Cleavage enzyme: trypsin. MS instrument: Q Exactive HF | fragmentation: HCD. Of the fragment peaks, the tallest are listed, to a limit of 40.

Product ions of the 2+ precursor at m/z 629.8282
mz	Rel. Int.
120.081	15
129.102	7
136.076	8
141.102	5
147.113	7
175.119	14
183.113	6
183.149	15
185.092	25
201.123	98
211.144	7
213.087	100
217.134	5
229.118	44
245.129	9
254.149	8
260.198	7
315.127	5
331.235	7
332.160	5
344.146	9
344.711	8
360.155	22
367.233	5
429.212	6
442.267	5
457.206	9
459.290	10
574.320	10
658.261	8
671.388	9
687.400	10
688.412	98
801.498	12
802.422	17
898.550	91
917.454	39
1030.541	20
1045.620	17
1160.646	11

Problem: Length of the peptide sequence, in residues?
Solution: Its length is 11 residues.

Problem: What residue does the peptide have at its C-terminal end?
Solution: Residue: lysine (K).

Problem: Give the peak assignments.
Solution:
129.10: y1-H2O
147.11: y1
201.12: a2
229.12: b2
260.20: y2
315.13: DQA internal
331.24: y3
344.15: LDD internal
442.27: y4-NH3
459.29: y4
574.32: y5
687.40: y6
802.42: y7
917.45: y8
1030.54: y9

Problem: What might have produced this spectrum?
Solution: DLLDDLDQALK - 0.99